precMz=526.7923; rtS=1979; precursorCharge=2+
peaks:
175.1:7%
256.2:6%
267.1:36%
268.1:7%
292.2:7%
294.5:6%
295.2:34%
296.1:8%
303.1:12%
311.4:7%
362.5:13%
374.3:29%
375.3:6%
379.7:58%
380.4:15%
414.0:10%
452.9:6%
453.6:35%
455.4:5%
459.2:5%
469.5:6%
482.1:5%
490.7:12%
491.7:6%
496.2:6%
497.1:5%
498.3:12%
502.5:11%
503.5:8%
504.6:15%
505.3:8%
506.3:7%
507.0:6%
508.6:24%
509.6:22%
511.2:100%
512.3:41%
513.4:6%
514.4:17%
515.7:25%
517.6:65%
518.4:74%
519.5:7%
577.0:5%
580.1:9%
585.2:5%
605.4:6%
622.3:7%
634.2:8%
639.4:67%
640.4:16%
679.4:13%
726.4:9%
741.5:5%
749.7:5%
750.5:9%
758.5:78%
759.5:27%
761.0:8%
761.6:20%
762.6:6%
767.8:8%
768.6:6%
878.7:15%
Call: VSVQTYLSR (good, 95%)
Calculated mass: 1051.5662 Da
Intensity explained: 17%
Cleavages seen: 2 of 8
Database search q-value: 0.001
Protein match: Putative transcription factor SEF1 (SEF1, P34228)
Position in protein: 177-185
Protein's organism: Saccharomyces cerevisiae
Peaks accounted for: 639.4 y5+ | 517.6 prec-H2O++ | 640.4 y5+ 13C | 878.7 b8+ | 498.3 b5-NH3+ | 750.5 y6-NH3+ | 175.1 y1+

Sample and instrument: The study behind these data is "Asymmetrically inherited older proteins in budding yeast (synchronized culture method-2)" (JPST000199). Organism of origin: Saccharomyces cerevisiae. Experimental condition: run type: fraction series; material: mother cells; time: one synchronized cell cycle from virgin G1 cells; fraction: 24. The protease used was trypsin. Which instrument? LTQ Orbitrap. The fragment scans are low resolution (about ±0.5 m/z).